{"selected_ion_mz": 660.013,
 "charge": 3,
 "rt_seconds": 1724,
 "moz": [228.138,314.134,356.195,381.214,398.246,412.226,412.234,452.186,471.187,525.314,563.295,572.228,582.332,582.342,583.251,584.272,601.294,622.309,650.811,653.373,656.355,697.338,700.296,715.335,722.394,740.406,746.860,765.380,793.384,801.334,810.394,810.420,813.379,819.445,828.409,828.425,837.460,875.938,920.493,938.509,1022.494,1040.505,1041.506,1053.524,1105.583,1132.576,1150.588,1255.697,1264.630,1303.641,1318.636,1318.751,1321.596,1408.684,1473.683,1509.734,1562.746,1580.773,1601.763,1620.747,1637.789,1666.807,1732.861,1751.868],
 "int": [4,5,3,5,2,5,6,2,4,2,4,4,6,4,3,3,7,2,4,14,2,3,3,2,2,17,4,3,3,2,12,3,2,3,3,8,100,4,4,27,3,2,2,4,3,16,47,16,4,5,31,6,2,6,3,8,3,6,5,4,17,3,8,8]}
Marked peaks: 412.234 [y_4+] | 525.314 [y_5+ +I] | 582.332 [y_6+ +G] | 653.373 [y_7+ +A] | 740.406 [y_8+ +S] | 837.460 [y_9+ +P] | 938.509 [y_10+ +T] | 1053.524 [y_11+ +D] | 1150.588 [y_12+ +P] | 1264.630 [y_13+ +N] | 1408.684 [y_15+ +SG] | 1509.734 [y_16+ +T] | 1580.773 [y_17+ +A] | 1637.789 [y_18+ +G] | 875.938 [y_19++ +L] | 622.309 [y_20+++ +N] | 228.138 [b_2+ +LN] | 398.246 [b_4+ +LG] | 828.425 [b_9+] | 1040.505 [b_11+ +PD] | 722.394 [y_8-H2O+] | 819.445 [y_9-H2O+] | 920.493 [y_10-H2O+] | 1132.576 [y_12-H2O+] | 1303.641 [y_14-H2O+] | 746.860 [y_16-NH3++] | 1562.746 [y_17-H2O+] | 1620.747 [y_18-NH3+] | 810.394 [y_18-H2O++] | 1732.861 [y_19-H2O+] | 381.214 [b_4-NH3+] | 810.420 [b_9-H2O+] | 1022.494 [b_11-H2O+] | 314.134 [int. PDT] | 356.195 [int. NLGA] | 563.295 [int. PSAGIH] | 1041.506 [b_11+ isotope]
Proposed sequence: LNLGATSGNPDTPSAGIHGAK
Chance of being right: 90%
Not ruled out: none
Explained intensity: 73%
Bond coverage: 16 of 20
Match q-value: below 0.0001
Protein match: Uncharacterized protein (D1632_15980, A0A3M7L8X8)
Protein's organism: Chryseobacterium nematophagum
Order not fixed by the main ion series: S7-G8, H18-K21

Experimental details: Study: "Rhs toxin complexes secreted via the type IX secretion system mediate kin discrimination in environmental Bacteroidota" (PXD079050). The biological source of the sample is Chryseobacterium nematophagum. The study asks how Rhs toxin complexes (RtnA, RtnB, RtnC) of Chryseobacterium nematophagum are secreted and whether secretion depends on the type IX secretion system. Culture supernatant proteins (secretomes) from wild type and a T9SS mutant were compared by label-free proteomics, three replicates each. Recorded for this sample: material: culture supernatant (secreted proteins); genotype: wild type; time: overnight culture; extract: TCA precipitation. The proteins had been digested by trypsin. Spectra were acquired on timsTOF HT.